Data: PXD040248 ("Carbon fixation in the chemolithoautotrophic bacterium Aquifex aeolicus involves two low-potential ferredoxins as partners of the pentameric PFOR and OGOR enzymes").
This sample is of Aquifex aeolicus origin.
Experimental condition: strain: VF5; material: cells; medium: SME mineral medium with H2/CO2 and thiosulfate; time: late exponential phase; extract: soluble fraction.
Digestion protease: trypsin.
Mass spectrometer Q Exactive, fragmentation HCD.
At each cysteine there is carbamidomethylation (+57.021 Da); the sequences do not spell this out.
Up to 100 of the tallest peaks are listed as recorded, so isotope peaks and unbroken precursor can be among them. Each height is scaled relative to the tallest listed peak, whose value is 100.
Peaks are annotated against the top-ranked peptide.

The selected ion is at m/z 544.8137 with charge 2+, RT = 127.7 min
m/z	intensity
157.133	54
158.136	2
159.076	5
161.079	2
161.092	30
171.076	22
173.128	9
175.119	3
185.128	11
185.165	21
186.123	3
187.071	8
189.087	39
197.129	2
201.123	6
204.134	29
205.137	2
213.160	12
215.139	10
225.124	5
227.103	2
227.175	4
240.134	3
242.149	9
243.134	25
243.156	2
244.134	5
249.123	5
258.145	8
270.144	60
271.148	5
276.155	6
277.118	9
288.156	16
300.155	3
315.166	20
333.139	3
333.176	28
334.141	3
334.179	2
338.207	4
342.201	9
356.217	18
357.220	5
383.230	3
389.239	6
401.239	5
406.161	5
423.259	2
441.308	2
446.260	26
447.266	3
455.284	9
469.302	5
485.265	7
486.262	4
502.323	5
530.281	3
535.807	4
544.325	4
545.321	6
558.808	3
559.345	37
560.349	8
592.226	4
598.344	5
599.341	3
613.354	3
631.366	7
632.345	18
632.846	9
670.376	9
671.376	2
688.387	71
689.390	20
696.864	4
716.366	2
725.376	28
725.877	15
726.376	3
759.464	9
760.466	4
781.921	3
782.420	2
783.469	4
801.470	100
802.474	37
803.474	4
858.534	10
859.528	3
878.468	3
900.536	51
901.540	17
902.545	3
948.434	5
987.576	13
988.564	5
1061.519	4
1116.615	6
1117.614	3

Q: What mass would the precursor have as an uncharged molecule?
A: Computed: 1087.613 Da. Method: (m/z − 1.00728) × 2.

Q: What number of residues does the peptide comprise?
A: Residues: 10.

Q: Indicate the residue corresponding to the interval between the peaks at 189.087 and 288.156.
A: For a gap of 99.069, the match is valine (V), with residue mass 99.068.

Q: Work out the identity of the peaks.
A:
mz,ion
159.076,internal EG-CO
161.092,a2
171.076,b2-H2O
173.128,internal TV-CO
185.165,internal VL-CO
186.123,y2-H2O
187.071,internal EG
189.087,b2
201.123,internal TV
204.134,y2
205.137,y2 M+1
213.160,internal VL
215.139,internal LE-CO
225.124,internal LE-H2O
227.175,internal LL
243.134,internal LE
244.134,internal LE M+1
270.144,b3-H2O
271.148,b3-H2O M+1
288.156,b3
300.155,internal LEG
315.166,y3-H2O
333.176,y3
334.179,y3 M+1
338.207,internal LEL-H2O
342.201,internal VLE
356.217,internal LEL
357.220,internal LEL M+1
383.230,b4-H2O
401.239,b4
446.260,y4
447.266,y4 M+1
455.284,internal VLEL
469.302,internal LELL
530.281,b5
535.807,prec-H2O 2+
559.345,y5
560.349,y5 M+1
670.376,y6-H2O
671.376,y6-H2O M+1
688.387,y6
689.390,y6 M+1
801.470,y7
802.474,y7 M+1
803.474,y7 M+2
900.536,y8
901.540,y8 M+1
902.545,y8 M+2

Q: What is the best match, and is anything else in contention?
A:
1. STVLELLEGK | high, 99%